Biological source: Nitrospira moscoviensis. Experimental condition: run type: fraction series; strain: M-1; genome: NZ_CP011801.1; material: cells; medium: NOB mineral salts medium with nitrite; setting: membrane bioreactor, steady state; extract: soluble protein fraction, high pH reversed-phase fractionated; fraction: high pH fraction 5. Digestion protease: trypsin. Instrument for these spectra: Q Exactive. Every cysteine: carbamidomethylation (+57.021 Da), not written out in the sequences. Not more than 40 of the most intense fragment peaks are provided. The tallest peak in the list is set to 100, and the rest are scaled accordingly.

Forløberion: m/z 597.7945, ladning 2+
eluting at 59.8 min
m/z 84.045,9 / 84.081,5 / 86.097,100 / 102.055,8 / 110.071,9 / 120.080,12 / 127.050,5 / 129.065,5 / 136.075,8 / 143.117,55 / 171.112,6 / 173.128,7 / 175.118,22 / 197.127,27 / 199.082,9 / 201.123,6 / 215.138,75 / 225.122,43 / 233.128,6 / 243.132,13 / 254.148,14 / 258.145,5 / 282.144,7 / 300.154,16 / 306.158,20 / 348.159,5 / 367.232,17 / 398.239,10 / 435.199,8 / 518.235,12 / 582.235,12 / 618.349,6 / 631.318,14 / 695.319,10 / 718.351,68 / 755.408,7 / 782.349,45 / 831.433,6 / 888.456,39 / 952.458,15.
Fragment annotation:
175.118  y1 +R
306.158  y2 +M
435.199  y3 +E
582.235  y4 +M[Oxidation]
695.319  y5 +L
348.159  y5++
782.349  y6 +S
952.458  y8 +GI
243.132  b2 +EL
300.154  b3 +G
518.235  y4-CH4SO
631.318  y5-CH4SO
718.351  y6-CH4SO
831.433  y7-CH4SO
888.456  y8-CH4SO
225.122  b2-H2O
282.144  b3-H2O
102.055  a1
215.138  a2
143.117  internal-LG-CO
171.112  internal-LG
173.128  internal-IS-CO
201.123  internal-IS
258.145  internal-GIS
84.045  immonium E-H2O
86.097  immonium L/I
Putative IDs: {"ELGISLM[Oxidation]EMR": "high"}
Mods: oxidation on M7
Molecular formula: C49H87N13O17S2
Calculated mass: 1193.5784 Da
Explained intensity: 82%
Bond coverage: 8 of 9
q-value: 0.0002
Protein's organism: Nitrospira moscoviensis